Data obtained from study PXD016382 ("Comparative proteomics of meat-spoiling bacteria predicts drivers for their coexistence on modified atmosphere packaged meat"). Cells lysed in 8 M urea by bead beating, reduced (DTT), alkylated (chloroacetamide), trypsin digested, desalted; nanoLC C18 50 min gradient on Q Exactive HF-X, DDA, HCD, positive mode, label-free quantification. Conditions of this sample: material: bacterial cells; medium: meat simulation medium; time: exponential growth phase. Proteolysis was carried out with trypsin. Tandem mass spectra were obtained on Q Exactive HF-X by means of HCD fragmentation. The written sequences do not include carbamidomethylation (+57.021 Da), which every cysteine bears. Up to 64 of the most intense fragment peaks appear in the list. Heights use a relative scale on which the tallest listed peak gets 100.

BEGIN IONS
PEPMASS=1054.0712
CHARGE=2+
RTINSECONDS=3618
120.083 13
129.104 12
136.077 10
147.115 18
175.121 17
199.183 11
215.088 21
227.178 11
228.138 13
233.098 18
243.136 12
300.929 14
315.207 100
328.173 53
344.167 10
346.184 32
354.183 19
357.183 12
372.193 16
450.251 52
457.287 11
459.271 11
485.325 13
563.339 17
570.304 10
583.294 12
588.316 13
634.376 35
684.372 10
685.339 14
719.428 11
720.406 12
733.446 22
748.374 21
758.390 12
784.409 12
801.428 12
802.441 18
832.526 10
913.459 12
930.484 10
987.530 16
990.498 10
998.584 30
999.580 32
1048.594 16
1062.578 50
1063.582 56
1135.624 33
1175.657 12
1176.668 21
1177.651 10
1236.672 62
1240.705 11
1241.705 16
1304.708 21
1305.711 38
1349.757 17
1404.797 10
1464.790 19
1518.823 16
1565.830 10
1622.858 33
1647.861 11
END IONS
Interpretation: INGSLGTDITSSEVVAIFQR
ID confidence: 99%
Precursor mass error: +15.3 ppm | Protein: Phenylalanine--tRNA ligase beta subunit (pheT, A0AAW9K3W0) | Organism: Carnobacterium maltaromaticum
Identified fragments: 1236.67 = y11, 450.25 = y3, 634.38 = y5, 1135.62 = y10, 1622.86 = y15, 733.45 = y6, 1464.79 = y13, 354.18 = b4-H2O, 1349.76 = y12, 175.12 = y1, 563.34 = y4, 1048.59 = y9, 372.19 = b4, 120.08 = F immonium, 228.14 = b2, 1565.83 = y14
Probable co-eluting peptide: MTILENVELPM[+15.9949]VYAGIPAK [z=2] - 147.12 = y1, 233.10 = b2, 315.21 = y3, 346.18 = b3, 459.27 = b4, 588.32 = b5, 801.43 = b7, 1062.58 = y10, 1304.71 = y12